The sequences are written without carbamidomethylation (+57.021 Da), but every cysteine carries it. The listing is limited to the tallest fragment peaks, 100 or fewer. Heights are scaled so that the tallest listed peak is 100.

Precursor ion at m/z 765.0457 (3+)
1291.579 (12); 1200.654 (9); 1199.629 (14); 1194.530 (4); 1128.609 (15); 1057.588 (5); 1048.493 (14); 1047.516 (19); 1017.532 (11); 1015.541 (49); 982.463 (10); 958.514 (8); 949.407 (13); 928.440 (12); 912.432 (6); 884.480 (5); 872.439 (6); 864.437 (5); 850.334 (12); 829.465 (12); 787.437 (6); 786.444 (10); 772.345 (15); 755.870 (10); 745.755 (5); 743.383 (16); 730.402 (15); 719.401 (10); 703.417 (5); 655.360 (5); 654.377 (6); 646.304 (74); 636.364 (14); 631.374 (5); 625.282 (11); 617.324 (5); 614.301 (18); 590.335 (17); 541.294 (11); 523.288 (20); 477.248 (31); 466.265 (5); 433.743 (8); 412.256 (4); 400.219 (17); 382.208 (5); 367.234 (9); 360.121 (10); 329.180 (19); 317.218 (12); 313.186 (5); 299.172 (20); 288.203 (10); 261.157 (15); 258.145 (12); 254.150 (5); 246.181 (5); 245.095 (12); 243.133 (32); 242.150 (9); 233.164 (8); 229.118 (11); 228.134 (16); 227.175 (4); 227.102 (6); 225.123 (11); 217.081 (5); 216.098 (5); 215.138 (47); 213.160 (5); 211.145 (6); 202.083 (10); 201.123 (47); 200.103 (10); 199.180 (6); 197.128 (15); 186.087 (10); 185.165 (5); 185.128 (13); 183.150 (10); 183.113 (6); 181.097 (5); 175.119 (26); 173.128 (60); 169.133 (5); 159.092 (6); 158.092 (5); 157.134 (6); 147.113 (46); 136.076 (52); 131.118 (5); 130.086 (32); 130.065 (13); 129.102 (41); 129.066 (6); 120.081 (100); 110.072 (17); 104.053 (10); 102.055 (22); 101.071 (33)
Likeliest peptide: ELLNALFSNPM(ox)DDNLICAVK, very high
Molecular formula: C99H161N25O33S2
Calculated monoisotopic mass: 2292.1130 Da
Mass error: +1.0 ppm
Backbone bonds with an ion: 13 of 19
Species: Homo sapiens
Precursor neutral mass: 2292.115 Da
Order not shown by the fragments: E1-L2, L3-N4, F7-N9, D12-N14
Assigned peaks: 102.055 [a1], 104.053 [Imm-M], 120.081 [Imm-F], 129.102 [y1-H2O], 130.086 [y1-NH3], 147.113 [y1], 215.138 [a2], 225.123 [b2-H2O], 243.133 [b2], 246.181 [y2], 299.172 [internal LNA], 317.218 [y3], 360.121 [internal PM(ox)D], 412.256 [internal LLNA], 477.248 [y4], 523.288 [b5-H2O], 541.294 [b5], 590.335 [y5], 614.301 [y11-CH4SO++], 636.364 [b6-H2O], 646.304 [y11++], 654.377 [b6], 703.417 [y6], 912.432 [y16++], 1047.516 [y9], 1194.530 [y10], 1291.579 [y11]

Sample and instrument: Sample species: Homo sapiens. Conditions of this sample: strain: primary erythroid progenitor (CFU-E) cells; material: whole cell lysate; clinical group: healthy donor; treatment: unstimulated, growth factor deprived; method: label-free LC-MS/MS, Q Exactive. For digestion, trypsin was used. The peptide ions were fragmented by HCD.